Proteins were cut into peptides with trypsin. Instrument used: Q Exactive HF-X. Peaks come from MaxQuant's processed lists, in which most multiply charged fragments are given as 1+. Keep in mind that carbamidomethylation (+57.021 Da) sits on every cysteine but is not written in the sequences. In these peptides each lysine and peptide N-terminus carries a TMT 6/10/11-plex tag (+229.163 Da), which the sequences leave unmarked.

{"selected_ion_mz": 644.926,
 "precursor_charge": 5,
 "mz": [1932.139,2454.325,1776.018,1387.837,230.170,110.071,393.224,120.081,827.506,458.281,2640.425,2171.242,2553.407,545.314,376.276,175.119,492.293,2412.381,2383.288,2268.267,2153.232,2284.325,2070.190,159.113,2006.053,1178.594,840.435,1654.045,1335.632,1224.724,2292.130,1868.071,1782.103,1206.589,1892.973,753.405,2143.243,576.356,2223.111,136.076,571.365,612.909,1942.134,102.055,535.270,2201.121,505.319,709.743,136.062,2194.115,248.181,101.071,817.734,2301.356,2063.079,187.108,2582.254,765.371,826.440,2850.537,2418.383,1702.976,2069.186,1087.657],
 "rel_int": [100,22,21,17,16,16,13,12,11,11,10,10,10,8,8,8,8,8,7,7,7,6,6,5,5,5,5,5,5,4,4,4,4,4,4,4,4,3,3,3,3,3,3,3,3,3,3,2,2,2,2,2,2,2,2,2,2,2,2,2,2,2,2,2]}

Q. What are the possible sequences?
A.
#1 IDIHSCNHEAEKLGCSASNFVFAR [99%]

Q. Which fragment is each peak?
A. immonium E (102.055); immonium H (110.071); immonium F (120.081); y1 (175.119); cleaved tag (230.170); y3 (393.224); b2 (458.281); y4 (492.293); b7++ (535.270); b3 (571.365); y6 (753.405); y7 (840.435); a8 (1178.594); b8 (1206.589); b9 (1335.632); b12 (1892.973); b13 (2006.053); b14 (2063.079); b15 (2223.111); b16-H2O (2292.130); b19 (2582.254)

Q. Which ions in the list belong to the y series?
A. y1, y3, y4, y6 and y7.

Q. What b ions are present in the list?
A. b2, b3, b7, b8, b9, b12, b13, b14, b15 and b19.

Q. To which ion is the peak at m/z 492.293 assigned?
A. It is y4 at m/z 492.293: the last 4 residues (VFAR), charge 1+.

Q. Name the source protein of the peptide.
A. Insulin-like growth factor 1 receptor (IGF1R, P08069), residues 801 to 824.